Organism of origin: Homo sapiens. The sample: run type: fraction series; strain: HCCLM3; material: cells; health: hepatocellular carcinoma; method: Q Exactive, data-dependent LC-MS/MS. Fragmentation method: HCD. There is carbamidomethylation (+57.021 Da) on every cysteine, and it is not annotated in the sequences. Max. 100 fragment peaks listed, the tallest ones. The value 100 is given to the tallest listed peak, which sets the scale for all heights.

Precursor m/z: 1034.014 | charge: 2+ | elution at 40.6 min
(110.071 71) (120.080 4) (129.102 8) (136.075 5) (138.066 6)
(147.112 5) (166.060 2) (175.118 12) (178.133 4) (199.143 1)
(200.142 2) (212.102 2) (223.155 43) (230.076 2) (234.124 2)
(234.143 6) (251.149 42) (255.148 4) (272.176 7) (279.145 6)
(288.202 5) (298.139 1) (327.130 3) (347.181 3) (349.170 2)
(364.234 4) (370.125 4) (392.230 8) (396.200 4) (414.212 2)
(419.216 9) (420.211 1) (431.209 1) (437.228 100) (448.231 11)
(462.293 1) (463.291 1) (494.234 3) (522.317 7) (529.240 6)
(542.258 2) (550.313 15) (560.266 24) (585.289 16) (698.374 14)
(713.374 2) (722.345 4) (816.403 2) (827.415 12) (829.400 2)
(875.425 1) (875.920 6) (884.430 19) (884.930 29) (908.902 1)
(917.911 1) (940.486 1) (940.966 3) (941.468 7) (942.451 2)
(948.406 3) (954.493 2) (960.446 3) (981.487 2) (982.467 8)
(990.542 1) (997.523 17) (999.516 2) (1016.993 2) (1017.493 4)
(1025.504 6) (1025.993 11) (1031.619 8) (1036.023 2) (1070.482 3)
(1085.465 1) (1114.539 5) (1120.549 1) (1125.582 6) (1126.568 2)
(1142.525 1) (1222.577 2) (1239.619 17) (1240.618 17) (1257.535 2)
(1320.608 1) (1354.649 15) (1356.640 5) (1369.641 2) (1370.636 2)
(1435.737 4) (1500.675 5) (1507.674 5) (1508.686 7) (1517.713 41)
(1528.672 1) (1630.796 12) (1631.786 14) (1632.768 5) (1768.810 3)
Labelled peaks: 110.071: immonium H; 136.075: immonium Y; 175.118: y1+; 223.155: internal LH-CO; 230.076: internal DN; 251.149: internal LH; 272.176: a2+; 288.202: y2+; 364.234: internal LHI; 414.212: internal HIY; 419.216: b3-H2O+; 431.209: y3-NH3+; 437.228: b3+; 448.231: y3+; 522.317: a4+; 529.240: internal HIYD; 550.313: b4+; 585.289: y4+; 698.374: y5+; 713.374: b5+; 827.415: y6+; 875.425: y14-H2O++; 875.920: y14-NH3++; 884.430: y14++; 884.930: y14++ M+1; 940.966: y15++; 941.468: y15++ M+1; 942.451: b7+; 997.523: y8+; 1025.504: precursor-NH3++; 1125.582: y9+; 1239.619: y10+; 1240.618: b10+; 1354.649: y11+; 1369.641: b11+; 1370.636: b11+ M+1; 1500.675: y12-NH3+; 1517.713: y12+; 1630.796: y13+
Candidate peptides:
#1 WLHIYDNQGIELHCIR: very strong, 99%
Mods: only the fixed ones | Molecular formula: C93H139N27O25S | Theoretical neutral mass: 2066.0156 Da | Matched intensity: 72% | Bond coverage: 14 of 15 | From protein: WD repeat-containing protein 46 (WDR46, O15213) | Residues: 258-273 | Order not fixed by the main ion series: G9-I10